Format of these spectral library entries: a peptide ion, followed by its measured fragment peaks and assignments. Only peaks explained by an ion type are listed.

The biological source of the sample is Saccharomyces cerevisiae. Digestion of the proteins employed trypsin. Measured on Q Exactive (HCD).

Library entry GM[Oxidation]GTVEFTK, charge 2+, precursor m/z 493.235
72.082;52% [V immonium]
74.061;13% [T immonium]
84.082;31% [K-NH3 immonium]
120.081;11% [F immonium]
129.103;44% [y(1)-H2O+]
130.087;18% [y(1)-NH3+]
141.066;57% [b(2)-CH4SO+]
147.113;46% [y(1)+]
205.064;40% [b(2)+]
230.150;14% [y(2)-H2O+]
240.134;9% [internal GTV-H2O]
248.161;30% [y(2)+]
258.145;8% [internal GTV]
395.229;31% [y(3)+]
461.238;52% [precursor-CH4SO++]
506.262;10% [y(4)-H2O+]
524.271;44% [y(4)+]
623.341;27% [y(5)+]
724.388;13% [y(6)+]
763.400;24% [y(7)-H2O+]
781.410;100% [y(7)+]
Chance of being right: 90%

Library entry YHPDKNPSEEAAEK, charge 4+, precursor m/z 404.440
115.087;8% [internal AA-CO]
129.103;32% [y(1)-H2O+]
130.087;21% [y(1)-NH3+]
136.076;18% [Y immonium]
143.082;6% [internal AA]
147.113;39% [y(1)+]
173.093;11% [internal EA-CO]
174.100;4% [y(3)++]
201.087;6% [internal EA]
258.145;30% [y(2)-H2O+]
273.135;16% [a(2)+]
276.155;19% [y(2)+]
301.130;100% [b(2)+]
341.182;5% [internal PDK]
347.193;42% [y(3)+]
418.231;30% [y(4)+]
455.226;9% [internal PDKN]
461.216;4% [b(8)-H2O++]
461.711;5% [b(8)-NH3++]
470.220;6% [b(8)++]
525.741;4% [b(9)-H2O++]
529.262;10% [y(5)-H2O+]
534.740;12% [b(9)++]
547.270;10% [y(5)+]
599.263;6% [b(10)++]
639.313;5% [internal PDKNPS]
676.317;4% [y(6)+]
Chance of being right: 99%

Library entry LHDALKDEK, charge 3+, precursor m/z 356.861
74.061;25% [y(1)++]
84.045;16% [E-H2O immonium]
84.082;51% [K-NH3 immonium]
86.097;100% [L/I immonium]
88.040;5% [D immonium]
102.056;6% [E immonium]
110.072;36% [H immonium]
129.103;92% [y(1)-H2O+]
130.087;16% [y(1)-NH3+]
147.113;27% [y(1)+]
223.156;7% [a(2)+]
242.186;5% [internal LK]
251.151;20% [b(2)+]
253.093;11% [internal HD]
258.145;26% [y(2)-H2O+]
276.156;24% [y(2)+]
319.167;20% [y(8)+++]
324.133;4% [internal HDA]
352.202;5% [y(6)++]
366.178;8% [b(3)+]
391.182;12% [y(3)+]
397.213;9% [b(7)++]
409.717;4% [y(7)++]
437.215;17% [b(4)+]
478.246;30% [y(8)++]
519.276;9% [y(4)+]
703.400;5% [y(6)+]
818.427;5% [y(7)+]
Chance of being right: 99%

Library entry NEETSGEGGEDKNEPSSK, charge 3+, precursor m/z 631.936
147.113;6% [y(1)+]
187.070;5% [internal GE]
216.099;49% [a(2)+]
226.082;34% [b(2)-H2O+]
227.066;8% [b(2)-NH3+]
234.146;7% [y(2)+]
244.093;51% [b(2)+]
356.111;6% [b(3)-NH3+]
373.135;26% [b(3)+]
418.230;57% [y(4)+]
474.180;6% [b(4)+]
574.264;28% [y(11)++]
626.268;8% [precursor-NH3+++]
638.785;10% [y(12)++]
658.292;8% [y(13)-H2O++]
661.317;11% [y(6)+]
667.297;61% [y(13)++]
710.815;64% [y(14)++]
752.331;13% [y(15)-H2O++]
761.339;100% [y(15)++]
789.418;8% [y(7)+]
816.858;27% [y(16)-H2O++]
825.858;85% [y(16)++]
881.366;7% [y(17)-H2O++]
890.368;8% [y(17)++]
904.441;13% [y(8)+]
1147.519;16% [y(11)+]
1420.600;6% [y(14)+]
Chance of being right: 99%